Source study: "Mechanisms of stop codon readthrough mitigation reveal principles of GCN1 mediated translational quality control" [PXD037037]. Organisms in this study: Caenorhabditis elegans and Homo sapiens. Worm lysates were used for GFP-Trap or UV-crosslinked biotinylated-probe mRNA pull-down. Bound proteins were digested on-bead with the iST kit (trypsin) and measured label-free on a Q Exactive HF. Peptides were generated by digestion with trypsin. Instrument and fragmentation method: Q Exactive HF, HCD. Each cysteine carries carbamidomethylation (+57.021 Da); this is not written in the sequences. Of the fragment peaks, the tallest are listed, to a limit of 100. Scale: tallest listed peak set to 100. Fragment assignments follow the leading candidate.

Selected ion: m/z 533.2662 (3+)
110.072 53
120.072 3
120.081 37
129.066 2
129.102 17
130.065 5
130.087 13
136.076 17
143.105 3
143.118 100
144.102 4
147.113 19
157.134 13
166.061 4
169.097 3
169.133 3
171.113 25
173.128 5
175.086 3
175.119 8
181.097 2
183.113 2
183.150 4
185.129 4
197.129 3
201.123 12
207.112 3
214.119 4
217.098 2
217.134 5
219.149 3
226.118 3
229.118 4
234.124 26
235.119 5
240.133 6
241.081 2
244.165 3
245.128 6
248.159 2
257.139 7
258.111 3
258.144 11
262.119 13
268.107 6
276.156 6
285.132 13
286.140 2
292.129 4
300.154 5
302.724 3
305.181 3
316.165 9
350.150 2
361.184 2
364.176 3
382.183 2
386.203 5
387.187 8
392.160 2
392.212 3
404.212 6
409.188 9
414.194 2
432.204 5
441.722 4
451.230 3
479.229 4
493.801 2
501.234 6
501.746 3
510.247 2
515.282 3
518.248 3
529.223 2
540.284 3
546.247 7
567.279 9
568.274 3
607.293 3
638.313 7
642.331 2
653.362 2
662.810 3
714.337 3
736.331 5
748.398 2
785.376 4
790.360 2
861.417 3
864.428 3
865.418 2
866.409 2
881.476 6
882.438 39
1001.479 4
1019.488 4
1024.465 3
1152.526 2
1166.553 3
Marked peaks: 143.118 = a2, 110.072 = immonium H, 882.438 = y7, 120.081 = immonium F, 234.124 = int(NF-CO), 171.113 = b2, 147.113 = y1, 129.102 = y1-H2O, 136.076 = immonium Y, 285.132 = int(FH), 130.087 = y1-NH3, 262.119 = int(NF), 258.144 = y2-H2O, 316.165 = int(PFA), 409.188 = int(NFF), 567.279 = y4, 387.187 = y3-NH3, 546.247 = int(NFFH), 638.313 = y5, 257.139 = int(FH-CO), 404.212 = y3, 245.128 = int(PF), 276.156 = y2, 432.204 = int(FFH), 235.119 = int(HP), 386.203 = y3-H2O, 736.331 = int(PFAYQE), 217.134 = int(PF-CO), 292.129 = int(YQ), 785.376 = y6, 214.119 = int(VN), 1019.488 = y8, 1001.479 = y8-H2O, 441.722 = y7++, 479.229 = int(PFAY), 714.337 = y11++, 864.428 = y7-H2O, 501.746 = y8-NH3++, 1166.553 = y9, 865.418 = y7-NH3, 382.183 = int(FHP), 510.247 = y8++, 361.184 = int(VNF)
Peptide: AVNFFHPFAYQEK (confidence 99%)
Mods: none
Explained intensity: 72%
Cleavages seen: 10 of 12
Species: Caenorhabditis elegans